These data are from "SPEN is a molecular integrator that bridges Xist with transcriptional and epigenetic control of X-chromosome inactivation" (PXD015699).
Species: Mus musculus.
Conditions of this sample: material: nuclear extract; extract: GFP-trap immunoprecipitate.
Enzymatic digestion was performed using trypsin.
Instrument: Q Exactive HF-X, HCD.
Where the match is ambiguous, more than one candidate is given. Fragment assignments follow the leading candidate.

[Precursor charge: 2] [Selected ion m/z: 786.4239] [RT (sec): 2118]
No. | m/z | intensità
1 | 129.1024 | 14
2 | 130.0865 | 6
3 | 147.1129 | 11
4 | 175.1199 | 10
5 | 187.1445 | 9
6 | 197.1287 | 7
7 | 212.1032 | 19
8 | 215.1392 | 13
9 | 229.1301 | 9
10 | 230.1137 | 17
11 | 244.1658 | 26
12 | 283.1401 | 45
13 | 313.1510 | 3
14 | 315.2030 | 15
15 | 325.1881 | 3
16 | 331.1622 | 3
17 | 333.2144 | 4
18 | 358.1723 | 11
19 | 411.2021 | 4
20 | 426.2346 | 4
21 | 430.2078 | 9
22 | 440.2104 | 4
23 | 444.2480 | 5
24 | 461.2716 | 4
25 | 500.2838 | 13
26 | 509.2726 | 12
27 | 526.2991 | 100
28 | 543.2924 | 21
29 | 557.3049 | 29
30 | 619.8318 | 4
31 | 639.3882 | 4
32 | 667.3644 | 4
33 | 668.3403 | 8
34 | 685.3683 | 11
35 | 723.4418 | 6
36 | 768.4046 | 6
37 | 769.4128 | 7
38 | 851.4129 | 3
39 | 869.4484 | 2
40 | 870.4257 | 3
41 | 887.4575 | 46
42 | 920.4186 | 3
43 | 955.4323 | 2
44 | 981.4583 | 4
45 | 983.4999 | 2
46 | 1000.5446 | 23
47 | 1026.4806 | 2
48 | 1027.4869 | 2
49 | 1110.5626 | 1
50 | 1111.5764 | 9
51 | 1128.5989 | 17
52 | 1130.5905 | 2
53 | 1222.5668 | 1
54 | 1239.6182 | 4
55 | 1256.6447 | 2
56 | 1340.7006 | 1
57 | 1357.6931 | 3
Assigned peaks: 147.1129 (y(1) +K) | 500.2838 (y(4) +PQQ) | 557.3049 (y(5) +G) | 685.3683 (y(6) +Q) | 887.4575 (y(8) +TT) | 1000.5446 (y(9) +I) | 1128.5989 (y(10) +Q) | 1357.6931 (y(12) +TQ) | 215.1392 (b(2) +LT) | 444.2480 (b(4) +TQ) | 129.1024 (y(1)-H2O) | 130.0865 (y(1)-NH3) | 668.3403 (y(6)-NH3) | 768.4046 (y(7)-H2O) | 869.4484 (y(8)-H2O) | 870.4257 (y(8)-NH3) | 1111.5764 (y(10)-NH3) | 619.8318 (y(11)-H2O 2+) | 197.1287 (b(2)-H2O) | 426.2346 (b(4)-H2O) | 769.4128 (b(7)-NH3) | 187.1445 (a(2)) | 212.1032 (TQ-H2O internal) | 230.1137 (TQ internal) | 283.1401 (QGP internal) | 313.1510 (TTQ-H2O internal) | 331.1622 (TTQ internal) | 358.1723 (TQQ internal) | 411.2021 (QGPQ internal)
Best candidate: LTTQQITTQGPQQK (high)
Modified residues: none
Chemical formula: C66H114N20O24
Monoisotopic mass: 1570.8315 Da
Intensity explained: 57%
Cleavages seen: 8 of 13
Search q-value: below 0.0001
From protein: E1A-binding protein p400 (Ep400, Q8CHI8)
Protein positions: 2908-2921
Organism: Mus musculus